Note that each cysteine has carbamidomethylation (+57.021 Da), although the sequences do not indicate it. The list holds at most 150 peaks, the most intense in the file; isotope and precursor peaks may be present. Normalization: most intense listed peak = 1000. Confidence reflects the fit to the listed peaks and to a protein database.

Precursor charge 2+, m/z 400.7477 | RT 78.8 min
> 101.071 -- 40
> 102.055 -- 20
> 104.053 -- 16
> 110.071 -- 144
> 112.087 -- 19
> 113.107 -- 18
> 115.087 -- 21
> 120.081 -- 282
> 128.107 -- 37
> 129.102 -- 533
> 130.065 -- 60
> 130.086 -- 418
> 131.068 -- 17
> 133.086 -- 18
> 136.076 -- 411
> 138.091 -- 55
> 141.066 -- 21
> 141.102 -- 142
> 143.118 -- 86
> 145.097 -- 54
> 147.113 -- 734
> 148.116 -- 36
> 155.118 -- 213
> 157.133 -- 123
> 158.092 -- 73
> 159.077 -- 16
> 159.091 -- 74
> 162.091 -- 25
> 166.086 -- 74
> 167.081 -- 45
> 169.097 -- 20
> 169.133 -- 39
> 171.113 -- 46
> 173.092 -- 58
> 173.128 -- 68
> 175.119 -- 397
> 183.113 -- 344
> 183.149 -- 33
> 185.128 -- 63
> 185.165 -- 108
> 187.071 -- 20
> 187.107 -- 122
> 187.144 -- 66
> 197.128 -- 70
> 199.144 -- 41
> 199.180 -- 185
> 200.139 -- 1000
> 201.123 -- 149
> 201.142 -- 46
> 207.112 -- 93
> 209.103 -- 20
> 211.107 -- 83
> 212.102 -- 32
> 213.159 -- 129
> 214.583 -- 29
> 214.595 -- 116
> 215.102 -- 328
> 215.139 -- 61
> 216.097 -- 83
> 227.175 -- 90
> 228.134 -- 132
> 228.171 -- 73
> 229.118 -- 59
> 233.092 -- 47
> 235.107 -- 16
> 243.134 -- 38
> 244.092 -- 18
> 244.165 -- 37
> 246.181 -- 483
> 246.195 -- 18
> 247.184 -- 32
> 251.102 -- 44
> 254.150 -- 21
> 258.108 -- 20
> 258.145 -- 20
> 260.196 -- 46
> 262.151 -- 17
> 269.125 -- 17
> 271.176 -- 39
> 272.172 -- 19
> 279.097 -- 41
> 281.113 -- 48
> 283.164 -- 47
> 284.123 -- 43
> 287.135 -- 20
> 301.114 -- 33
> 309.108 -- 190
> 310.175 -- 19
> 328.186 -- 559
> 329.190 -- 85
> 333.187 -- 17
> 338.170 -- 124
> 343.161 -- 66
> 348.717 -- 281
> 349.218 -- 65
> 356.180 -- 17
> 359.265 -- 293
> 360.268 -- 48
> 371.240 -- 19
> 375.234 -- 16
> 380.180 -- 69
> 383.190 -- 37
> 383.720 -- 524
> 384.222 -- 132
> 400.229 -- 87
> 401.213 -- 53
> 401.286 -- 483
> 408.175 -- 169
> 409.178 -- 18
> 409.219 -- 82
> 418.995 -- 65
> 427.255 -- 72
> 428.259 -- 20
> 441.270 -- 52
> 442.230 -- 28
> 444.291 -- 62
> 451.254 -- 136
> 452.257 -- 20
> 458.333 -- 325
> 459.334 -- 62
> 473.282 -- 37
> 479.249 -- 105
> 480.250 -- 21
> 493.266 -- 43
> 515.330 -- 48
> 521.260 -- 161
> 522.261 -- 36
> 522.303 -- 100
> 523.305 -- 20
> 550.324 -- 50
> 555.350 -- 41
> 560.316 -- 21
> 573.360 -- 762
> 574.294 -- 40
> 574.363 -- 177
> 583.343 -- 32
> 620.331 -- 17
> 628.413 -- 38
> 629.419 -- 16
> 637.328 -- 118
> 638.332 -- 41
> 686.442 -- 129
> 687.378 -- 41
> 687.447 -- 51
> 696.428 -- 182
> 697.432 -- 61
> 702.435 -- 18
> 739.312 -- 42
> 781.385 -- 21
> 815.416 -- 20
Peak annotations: 147.11 [y1], 246.18 [y2], 359.27 [y3], 458.33 [y4], 573.36 [y5], 686.44 [y6], 228.13 [b2], 343.16 [b3], 442.23 [b4], 129.10 [y1-H2O], 130.09 [y1-NH3], 228.17 [y2-H2O], 555.35 [y5-H2O], 211.11 [b2-NH3], 200.14 [a2], 328.19 [internal-LDV], 427.26 [internal-DVLV], 441.27 [internal-LDVL], 148.12 [y1 iso1], 201.14 [a2 iso1], 247.18 [y2 iso1], 329.19 [internal-LDV iso1], 360.27 [y3 iso1], 428.26 [internal-DVLV iso1], 459.33 [y4 iso1], 574.36 [y5 iso1], 687.45 [y6 iso1]
ID: NLDVLVK - almost certain
Formula: C36H65N9O11 | Intensity explained: 40% | Cleavages seen: 6 of 6 | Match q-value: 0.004 | Order taken from the database: none

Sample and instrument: Proteins extracted in Laemmli buffer with DTT, sonication, 95 °C, then urea; SDS-PAGE in-gel tryptic digest; label-free nanoLC-MS/MS on C18 with Q Exactive HF, data-dependent top-20 HCD; X!Tandem search against metagenomes. Conditions of this sample: organism: microbial mat metagenome (Epsilon- and Gammaproteobacteria); material: filamentous microbial biofilm; setting: shallow-water marine gas vent, about 3 m depth; extract: total protein, Laemmli buffer and urea, in-gel trypsin digest; method: label-free nanoLC-MS/MS, C18, Q Exactive HF, data-dependent acquisition. Peptides were produced with trypsin as the protease.